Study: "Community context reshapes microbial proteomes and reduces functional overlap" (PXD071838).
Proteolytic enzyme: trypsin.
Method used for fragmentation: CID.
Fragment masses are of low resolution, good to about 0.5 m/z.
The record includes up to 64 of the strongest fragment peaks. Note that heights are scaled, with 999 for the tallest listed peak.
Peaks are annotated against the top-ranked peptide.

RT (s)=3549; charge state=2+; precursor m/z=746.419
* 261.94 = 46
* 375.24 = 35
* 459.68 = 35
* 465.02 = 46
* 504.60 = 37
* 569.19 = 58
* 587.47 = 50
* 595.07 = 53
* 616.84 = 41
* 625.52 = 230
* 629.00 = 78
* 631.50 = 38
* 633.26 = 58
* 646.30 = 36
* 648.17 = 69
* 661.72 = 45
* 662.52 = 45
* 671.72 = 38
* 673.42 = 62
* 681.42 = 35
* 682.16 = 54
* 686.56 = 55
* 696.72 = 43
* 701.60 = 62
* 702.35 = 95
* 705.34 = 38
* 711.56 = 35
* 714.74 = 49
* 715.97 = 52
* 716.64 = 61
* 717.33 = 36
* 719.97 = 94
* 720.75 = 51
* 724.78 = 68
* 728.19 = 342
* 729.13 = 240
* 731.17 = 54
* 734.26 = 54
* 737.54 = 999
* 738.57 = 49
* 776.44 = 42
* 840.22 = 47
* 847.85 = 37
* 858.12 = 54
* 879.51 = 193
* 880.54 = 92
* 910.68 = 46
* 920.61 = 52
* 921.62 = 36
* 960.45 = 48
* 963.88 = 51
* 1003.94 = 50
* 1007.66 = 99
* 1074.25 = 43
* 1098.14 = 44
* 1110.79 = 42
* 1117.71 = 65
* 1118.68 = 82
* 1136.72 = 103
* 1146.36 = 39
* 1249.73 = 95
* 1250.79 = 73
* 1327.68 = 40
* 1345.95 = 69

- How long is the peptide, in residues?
  Peptide length = 12 residues.

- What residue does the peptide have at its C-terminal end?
  Lysine, symbol K.

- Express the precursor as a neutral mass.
  The m/z less the proton mass (1.00728), all multiplied by 2, is 1490.823 Da.

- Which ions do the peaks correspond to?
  {"375.24": "y3 +LDK", "587.47": "y5 +VL", "716.64": "y6 +E", "879.51": "y7 +Y", "1007.66": "y8 +K", "1136.72": "y9 +E", "1249.73": "y10 +I", "625.52": "y10²⁺", "682.16": "y11²⁺ +I", "776.44": "b6", "1117.71": "b9 +EVL", "1118.68": "y9-H2O", "1327.68": "b11-H2O", "737.54": "prec-H2O²⁺", "880.54": "y7 iso1", "1250.79": "y10 iso1"}

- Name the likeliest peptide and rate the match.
  * EIIEKYEVLLDK 0.99

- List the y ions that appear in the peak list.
  y3, y5, y6, y7, y8, y9, y10 and y11.

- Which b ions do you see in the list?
  b6 and b9.